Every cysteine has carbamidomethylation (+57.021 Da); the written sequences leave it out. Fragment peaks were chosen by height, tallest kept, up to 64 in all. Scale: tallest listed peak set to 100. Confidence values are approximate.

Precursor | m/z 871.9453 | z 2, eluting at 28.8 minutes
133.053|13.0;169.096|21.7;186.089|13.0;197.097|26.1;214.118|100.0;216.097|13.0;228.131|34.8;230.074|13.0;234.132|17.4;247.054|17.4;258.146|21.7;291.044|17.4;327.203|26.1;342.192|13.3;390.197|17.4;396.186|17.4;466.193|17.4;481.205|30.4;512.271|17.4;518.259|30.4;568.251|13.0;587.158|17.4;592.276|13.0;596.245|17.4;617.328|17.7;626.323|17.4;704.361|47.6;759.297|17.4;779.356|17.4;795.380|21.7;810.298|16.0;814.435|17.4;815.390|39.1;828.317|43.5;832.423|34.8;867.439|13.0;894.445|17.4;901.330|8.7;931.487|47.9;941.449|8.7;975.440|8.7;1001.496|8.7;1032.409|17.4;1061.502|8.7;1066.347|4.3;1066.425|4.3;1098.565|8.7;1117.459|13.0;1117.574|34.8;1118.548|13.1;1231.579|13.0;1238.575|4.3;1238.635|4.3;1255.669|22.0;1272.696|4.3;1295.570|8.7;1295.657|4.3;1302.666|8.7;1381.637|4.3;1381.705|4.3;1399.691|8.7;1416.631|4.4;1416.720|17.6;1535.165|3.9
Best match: VNINANWVQSVQNEK [99%]
Formula: C75H119N23O25; Theoretical neutral mass: 1741.8747 Da; Explained intensity: 44%; Protein match: Aminopeptidase (LOC101506534, A0A1S2Y9D8); Residues: 847-861; Taxon: Cicer arietinum; Neutral mass: 1741.876 Da; Residues whose order the peaks leave open: V1-N2, A5-N6, N13-K15
Marked peaks:
133.053|13.0 [n/a];169.096|21.7 [n/a];186.089|13.0 [NA internal];197.097|26.1 [n/a];214.118|100.0 [b2];216.097|13.0 [QS internal];228.131|34.8 [n/a];230.074|13.0 [n/a];234.132|17.4 [n/a];247.054|17.4 [n/a];258.146|21.7 [y2-H2O];291.044|17.4 [n/a];327.203|26.1 [b3];342.192|13.3 [n/a];390.197|17.4 [y3];396.186|17.4 [n/a];466.193|17.4 [n/a];481.205|30.4 [n/a];512.271|17.4 [n/a];518.259|30.4 [y4];568.251|13.0 [n/a];587.158|17.4 [n/a];592.276|13.0 [n/a];596.245|17.4 [n/a];617.328|17.7 [y5];626.323|17.4 [b6];704.361|47.6 [y6];759.297|17.4 [n/a];779.356|17.4 [n/a];795.380|21.7 [b7-NH3];810.298|16.0 [n/a];814.435|17.4 [n/a];815.390|39.1 [y7-NH3];828.317|43.5 [n/a];832.423|34.8 [y7];867.439|13.0 [n/a];894.445|17.4 [b8-NH3];901.330|8.7 [n/a];931.487|47.9 [y8];941.449|8.7 [n/a];975.440|8.7 [n/a];1001.496|8.7 [n/a];1032.409|17.4 [n/a];1061.502|8.7 [n/a];1066.347|4.3 [n/a];1066.425|4.3 [n/a];1098.565|8.7 [n/a];1117.459|13.0 [n/a];1117.574|34.8 [y9];1118.548|13.1 [n/a];1231.579|13.0 [n/a];1238.575|4.3 [n/a];1238.635|4.3 [n/a];1255.669|22.0 [n/a];1272.696|4.3 [n/a];1295.570|8.7 [n/a];1295.657|4.3 [n/a];1302.666|8.7 [y11];1381.637|4.3 [n/a];1381.705|4.3 [n/a];1399.691|8.7 [n/a];1416.631|4.4 [n/a];1416.720|17.6 [n/a];1535.165|3.9 [n/a]

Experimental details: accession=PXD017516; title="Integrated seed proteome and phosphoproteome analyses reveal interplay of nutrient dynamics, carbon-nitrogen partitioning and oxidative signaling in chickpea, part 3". The origin of the sample is Cicer arietinum. The sample: material: seed; extract: TiO2 phosphopeptide enrichment. Proteins were subjected to digestion with trypsin. The measurements were made on TripleTOF 6600.